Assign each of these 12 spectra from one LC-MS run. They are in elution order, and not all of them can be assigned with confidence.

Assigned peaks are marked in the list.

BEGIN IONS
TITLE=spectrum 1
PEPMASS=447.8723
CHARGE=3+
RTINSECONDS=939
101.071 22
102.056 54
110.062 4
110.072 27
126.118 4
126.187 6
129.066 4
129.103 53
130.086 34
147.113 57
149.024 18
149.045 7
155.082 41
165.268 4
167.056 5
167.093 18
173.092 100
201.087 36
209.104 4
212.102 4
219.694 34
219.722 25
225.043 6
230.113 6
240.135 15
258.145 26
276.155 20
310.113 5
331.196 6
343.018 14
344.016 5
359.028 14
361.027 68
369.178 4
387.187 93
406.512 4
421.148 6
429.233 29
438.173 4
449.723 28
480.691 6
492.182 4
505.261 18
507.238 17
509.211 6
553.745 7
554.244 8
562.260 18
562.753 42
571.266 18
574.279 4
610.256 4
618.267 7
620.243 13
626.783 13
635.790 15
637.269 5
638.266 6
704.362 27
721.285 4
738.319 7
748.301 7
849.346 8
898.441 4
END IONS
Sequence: unidentified

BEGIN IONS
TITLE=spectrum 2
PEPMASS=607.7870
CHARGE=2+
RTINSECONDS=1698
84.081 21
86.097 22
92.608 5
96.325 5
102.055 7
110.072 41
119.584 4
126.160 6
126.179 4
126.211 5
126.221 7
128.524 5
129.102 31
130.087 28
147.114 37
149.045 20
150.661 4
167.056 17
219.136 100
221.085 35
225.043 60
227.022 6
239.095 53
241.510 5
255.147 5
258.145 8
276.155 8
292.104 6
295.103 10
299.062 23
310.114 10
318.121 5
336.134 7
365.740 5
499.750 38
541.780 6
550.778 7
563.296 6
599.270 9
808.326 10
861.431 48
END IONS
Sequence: no reliable match

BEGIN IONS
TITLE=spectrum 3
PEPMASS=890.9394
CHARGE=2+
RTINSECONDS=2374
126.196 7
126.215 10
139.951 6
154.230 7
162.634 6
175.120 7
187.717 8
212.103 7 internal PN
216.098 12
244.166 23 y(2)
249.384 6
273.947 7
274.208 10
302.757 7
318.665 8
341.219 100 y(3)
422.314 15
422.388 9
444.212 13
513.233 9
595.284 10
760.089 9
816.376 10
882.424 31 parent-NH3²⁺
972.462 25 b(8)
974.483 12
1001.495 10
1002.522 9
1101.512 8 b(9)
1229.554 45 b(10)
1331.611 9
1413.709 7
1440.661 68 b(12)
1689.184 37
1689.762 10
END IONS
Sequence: REELVTEDEQPNPPK (prob. 90%)
Residues the ladder does not order: R1-D8, P11-N12, P14-K15

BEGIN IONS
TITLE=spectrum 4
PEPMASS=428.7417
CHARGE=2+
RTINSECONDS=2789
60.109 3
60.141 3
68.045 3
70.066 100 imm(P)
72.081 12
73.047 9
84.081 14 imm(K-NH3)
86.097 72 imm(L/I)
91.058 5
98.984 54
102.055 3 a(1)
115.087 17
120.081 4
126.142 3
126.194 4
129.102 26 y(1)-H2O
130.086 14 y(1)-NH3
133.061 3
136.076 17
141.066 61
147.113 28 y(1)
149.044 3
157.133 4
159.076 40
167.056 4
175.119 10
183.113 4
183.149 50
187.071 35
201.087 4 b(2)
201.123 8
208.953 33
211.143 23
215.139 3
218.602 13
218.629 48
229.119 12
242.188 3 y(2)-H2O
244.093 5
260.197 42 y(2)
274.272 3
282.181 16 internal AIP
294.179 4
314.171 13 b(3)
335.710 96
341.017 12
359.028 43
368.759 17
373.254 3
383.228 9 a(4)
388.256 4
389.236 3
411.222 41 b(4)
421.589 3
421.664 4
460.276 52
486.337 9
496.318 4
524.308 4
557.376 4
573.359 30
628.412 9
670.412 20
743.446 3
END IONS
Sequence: EAIPADLK (prob. 40%)

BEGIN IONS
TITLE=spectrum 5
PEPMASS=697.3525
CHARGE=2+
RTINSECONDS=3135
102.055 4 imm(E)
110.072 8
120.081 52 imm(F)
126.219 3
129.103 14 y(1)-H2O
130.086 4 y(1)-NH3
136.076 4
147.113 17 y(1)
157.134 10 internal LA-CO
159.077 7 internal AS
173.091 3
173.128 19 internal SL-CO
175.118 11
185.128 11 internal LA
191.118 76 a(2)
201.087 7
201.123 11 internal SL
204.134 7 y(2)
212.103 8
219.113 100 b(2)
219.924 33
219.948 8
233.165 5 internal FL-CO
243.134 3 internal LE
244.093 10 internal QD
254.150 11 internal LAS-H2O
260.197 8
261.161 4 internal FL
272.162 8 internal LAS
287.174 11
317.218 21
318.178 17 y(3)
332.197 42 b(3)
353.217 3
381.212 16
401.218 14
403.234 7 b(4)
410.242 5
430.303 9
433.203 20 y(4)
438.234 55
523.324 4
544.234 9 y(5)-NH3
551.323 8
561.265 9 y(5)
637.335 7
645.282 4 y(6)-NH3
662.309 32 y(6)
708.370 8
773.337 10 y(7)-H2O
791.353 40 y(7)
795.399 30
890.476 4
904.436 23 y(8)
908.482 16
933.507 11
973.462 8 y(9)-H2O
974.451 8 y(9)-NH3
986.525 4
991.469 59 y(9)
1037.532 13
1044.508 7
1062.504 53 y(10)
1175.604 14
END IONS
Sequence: AFLASLETQDNGK (prob. 90%)
Residues the ladder does not order: A1-F2

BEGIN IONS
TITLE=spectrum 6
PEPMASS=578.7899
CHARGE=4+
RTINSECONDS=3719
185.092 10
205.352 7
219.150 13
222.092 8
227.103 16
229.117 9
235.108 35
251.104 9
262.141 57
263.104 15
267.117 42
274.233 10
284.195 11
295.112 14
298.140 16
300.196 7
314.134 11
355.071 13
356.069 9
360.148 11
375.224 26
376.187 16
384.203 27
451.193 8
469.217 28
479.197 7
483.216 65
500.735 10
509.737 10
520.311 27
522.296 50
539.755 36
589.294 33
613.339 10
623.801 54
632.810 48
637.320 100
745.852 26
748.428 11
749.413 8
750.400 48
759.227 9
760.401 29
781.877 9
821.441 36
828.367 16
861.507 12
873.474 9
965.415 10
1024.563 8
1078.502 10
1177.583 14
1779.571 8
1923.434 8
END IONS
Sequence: no peptide assigned

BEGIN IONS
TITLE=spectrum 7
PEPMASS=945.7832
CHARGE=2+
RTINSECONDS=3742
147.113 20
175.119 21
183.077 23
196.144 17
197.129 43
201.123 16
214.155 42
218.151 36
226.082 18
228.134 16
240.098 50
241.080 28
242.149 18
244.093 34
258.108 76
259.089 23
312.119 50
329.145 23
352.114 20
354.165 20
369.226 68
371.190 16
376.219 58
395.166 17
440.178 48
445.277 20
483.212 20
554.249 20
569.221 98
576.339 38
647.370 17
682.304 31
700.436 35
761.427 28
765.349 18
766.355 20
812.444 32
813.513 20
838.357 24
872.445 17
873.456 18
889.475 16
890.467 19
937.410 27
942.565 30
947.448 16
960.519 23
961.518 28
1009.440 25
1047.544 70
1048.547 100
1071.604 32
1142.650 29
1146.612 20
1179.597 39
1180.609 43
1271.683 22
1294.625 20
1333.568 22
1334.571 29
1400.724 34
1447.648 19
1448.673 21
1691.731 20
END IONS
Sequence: no reliable match

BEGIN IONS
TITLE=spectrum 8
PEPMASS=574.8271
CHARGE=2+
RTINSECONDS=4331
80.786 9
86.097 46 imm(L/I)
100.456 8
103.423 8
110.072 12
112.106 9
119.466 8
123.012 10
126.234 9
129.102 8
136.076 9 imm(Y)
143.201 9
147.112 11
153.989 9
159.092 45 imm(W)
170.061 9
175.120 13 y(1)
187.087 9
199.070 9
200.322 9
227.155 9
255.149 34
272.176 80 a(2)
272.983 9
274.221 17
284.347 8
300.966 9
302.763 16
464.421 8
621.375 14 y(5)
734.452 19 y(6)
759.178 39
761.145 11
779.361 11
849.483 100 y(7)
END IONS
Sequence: WIDILLGYR (prob. 85%)
Residues the ladder does not order: W1-I2, L5-Y8

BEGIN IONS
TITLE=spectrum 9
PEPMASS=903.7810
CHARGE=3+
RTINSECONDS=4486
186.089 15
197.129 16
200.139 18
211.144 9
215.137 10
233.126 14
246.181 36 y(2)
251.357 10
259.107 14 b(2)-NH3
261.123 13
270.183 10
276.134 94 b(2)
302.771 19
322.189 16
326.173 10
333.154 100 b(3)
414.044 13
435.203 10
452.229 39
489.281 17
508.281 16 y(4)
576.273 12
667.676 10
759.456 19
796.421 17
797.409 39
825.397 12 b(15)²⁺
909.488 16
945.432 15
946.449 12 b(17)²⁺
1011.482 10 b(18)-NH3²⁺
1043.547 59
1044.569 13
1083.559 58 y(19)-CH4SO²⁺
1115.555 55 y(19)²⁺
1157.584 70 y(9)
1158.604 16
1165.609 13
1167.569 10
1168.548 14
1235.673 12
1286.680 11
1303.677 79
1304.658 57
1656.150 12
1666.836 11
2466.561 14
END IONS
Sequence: FQGFPLSGM[Oxidation]NTLDKPELFYFDVK (prob. 90%)
Protein match: Choline transporter-like 1 (Ctl1, Q9VZE7)
Position in protein: 74-96
Residues the ladder does not order: F1-Q2, P5-K14, E16-L17, F18-Y19, F20-D21, V22-K23

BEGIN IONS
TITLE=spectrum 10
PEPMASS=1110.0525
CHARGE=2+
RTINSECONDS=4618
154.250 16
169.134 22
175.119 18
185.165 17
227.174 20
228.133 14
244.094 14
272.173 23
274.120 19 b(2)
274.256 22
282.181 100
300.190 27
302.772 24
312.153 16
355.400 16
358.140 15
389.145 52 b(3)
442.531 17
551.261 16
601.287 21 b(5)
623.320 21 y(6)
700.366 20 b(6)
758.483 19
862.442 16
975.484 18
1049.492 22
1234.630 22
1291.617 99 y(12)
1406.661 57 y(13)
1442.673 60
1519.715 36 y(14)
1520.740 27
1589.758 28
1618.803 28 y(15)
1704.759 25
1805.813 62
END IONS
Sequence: SWDVLVIDPELDVDQGGFSK (prob. 90%)
Protein match: chitinase (Cht5, Q9VFR3)
Position in protein: 70-89
Residues the ladder does not order: S1-W2, V4-L5, P9-D14, Q15-K20

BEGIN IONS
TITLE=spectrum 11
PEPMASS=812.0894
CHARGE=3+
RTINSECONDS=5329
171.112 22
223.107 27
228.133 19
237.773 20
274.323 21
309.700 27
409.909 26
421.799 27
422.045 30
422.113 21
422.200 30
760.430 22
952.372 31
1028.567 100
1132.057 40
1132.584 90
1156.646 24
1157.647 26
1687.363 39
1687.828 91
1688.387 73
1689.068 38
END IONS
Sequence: no peptide assigned

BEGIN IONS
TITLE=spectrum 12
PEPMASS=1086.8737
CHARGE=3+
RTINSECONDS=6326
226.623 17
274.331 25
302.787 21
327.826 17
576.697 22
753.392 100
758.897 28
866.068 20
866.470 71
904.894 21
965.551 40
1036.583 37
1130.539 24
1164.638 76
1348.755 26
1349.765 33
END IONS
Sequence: unknown

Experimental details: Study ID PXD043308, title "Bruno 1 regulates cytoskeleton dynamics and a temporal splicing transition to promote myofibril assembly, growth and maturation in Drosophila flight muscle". The sample comes from Drosophila melanogaster. Conditions of this sample: material: flight muscle. The protease here was trypsin. The fragmentation method was HCD, and the measurements were made on Q Exactive HF.